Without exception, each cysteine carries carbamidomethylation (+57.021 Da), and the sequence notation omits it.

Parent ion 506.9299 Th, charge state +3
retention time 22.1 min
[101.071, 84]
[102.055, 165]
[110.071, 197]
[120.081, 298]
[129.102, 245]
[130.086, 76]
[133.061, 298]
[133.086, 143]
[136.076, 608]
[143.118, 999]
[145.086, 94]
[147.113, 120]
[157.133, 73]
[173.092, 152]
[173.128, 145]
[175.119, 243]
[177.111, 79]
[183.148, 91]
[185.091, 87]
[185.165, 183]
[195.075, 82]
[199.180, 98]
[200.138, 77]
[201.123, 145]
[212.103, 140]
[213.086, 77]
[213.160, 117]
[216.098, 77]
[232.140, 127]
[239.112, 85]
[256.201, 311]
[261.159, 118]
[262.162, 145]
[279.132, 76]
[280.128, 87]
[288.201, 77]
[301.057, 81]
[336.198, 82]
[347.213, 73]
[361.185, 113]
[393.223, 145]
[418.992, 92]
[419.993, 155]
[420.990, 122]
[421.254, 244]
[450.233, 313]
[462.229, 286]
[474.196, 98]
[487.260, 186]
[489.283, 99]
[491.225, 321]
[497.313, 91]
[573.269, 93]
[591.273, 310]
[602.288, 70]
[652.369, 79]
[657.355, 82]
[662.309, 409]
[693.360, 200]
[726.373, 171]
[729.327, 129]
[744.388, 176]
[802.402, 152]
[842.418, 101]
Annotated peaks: 101.071 is Imm-Q | 102.055 is Imm-E | 120.081 is b_2-H2O^2+ | 175.119 is y_1 | 232.140 is y_2 | 361.185 is y_3 | 462.229 is y_4 | 591.273 is y_5 | 657.355 is b_6 | 662.309 is y_6 | 726.373 is b_7-H2O | 744.388 is b_7
Match: KQSLEASLAETEGR
Probability: 99%
Modified residues: none
Chemical formula: C62H107N19O25
Calculated mass: 1517.7686 Da
Share of listed intensity explained: 23%
Backbone bonds with an ion: 8 of 13
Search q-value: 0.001
Source protein: Keratin, type I cytoskeletal 10 (KRT10, P13645)
Location: 386-399
Precursor neutral mass: 1517.768 Da

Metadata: The sample comes from Arabidopsis thaliana. Recorded for this sample: material: anthers; time: flower stage 12-15; genotype: wild type; extract: anti-GFP immunoprecipitation. Proteins were subjected to digestion with trypsin. The peptide ions were fragmented by HCD; the mass spectrometer was LTQ.